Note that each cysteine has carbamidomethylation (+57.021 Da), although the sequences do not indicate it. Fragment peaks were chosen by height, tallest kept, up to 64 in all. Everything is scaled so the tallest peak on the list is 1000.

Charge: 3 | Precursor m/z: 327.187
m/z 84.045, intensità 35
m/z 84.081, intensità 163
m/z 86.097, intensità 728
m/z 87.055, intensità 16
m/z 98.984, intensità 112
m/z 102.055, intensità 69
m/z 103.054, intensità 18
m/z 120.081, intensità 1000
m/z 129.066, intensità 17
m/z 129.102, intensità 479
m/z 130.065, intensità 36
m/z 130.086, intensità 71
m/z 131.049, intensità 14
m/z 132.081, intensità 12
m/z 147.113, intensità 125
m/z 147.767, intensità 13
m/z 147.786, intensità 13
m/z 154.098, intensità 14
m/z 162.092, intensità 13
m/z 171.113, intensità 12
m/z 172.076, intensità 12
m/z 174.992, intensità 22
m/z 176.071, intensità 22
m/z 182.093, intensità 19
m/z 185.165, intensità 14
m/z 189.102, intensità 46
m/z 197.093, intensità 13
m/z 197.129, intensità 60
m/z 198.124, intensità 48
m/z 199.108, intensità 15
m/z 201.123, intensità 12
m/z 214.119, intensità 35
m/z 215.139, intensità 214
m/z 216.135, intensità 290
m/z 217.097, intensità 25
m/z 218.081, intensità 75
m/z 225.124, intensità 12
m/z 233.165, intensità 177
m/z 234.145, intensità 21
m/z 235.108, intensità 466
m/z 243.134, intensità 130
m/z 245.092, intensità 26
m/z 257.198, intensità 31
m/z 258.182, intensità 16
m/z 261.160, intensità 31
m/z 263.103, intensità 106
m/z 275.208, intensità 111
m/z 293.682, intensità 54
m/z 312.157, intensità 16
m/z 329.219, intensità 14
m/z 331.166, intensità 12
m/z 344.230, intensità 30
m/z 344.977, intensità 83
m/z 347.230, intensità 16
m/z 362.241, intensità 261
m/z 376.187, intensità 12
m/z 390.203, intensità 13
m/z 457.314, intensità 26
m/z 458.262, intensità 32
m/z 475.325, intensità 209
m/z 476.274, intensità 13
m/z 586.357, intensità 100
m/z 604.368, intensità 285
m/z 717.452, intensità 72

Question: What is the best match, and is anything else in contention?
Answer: N[Deamidated]FLEISKK
How sure: 99%

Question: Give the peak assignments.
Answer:
E-H2O immonium	84.045
K-NH3 immonium	84.081
L/I immonium	86.097
E immonium	102.055
F immonium	120.081
y1-H2O	129.102
y1-NH3	130.086
y1	147.113
internal SK-H2O	198.124
internal IS	201.123
internal LE-CO	215.139
internal SK	216.135
internal LE-H2O	225.124
internal FL-CO	233.165
a2	235.108
internal LE	243.134
b2-H2O	245.092
y2-H2O	257.198
y2-NH3	258.182
internal FL	261.160
b2	263.103
y2	275.208
y5-H2O^2	293.682
internal ISK	329.219
y3-H2O	344.230
y3	362.241
b3	376.187
internal FLE	390.203
y4-H2O	457.314
internal EISK	458.262
y4	475.325
y5-H2O	586.357
y5	604.368
y6	717.452

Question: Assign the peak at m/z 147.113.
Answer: That's y1 at m/z 147.113, in other words the last residue (K), charge 1+.

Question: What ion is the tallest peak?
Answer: Identity of m/z 120.081: F immonium - the immonium ion of phenylalanine.

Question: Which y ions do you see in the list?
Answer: y1, y2, y3, y4, y5 and y6.

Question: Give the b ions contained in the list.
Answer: b2 and b3.